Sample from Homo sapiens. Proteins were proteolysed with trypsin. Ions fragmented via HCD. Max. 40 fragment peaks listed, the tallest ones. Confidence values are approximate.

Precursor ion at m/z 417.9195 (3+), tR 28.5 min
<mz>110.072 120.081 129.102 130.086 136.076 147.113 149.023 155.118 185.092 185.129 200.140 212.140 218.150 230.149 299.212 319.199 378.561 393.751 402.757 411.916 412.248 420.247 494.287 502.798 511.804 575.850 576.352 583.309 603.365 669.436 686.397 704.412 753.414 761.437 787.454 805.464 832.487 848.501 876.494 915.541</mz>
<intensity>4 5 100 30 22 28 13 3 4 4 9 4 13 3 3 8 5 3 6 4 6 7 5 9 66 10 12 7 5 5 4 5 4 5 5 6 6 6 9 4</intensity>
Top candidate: TKLRGLYTTAK [0.99]
Formula: C56H98N16O16
Precursor error: +1.6 ppm
Intensity explained: 76%
Fragment matches:
ion	m/z
y1-H2O	129.10
y1-NH3	130.09
Y immonium	136.08
y1	147.11
y2-H2O	200.14
b2-H2O	212.14
y2	218.15
b2	230.15
y3	319.20
precursor-H2O+++	411.92
precursor-H2O+++ isotope	412.25
y4	420.25
y9-H2O++	502.80
y9++	511.80
y10++	575.85
y10++ isotope	576.35
y5	583.31
b6	669.44
y7	753.41
b8-H2O	915.54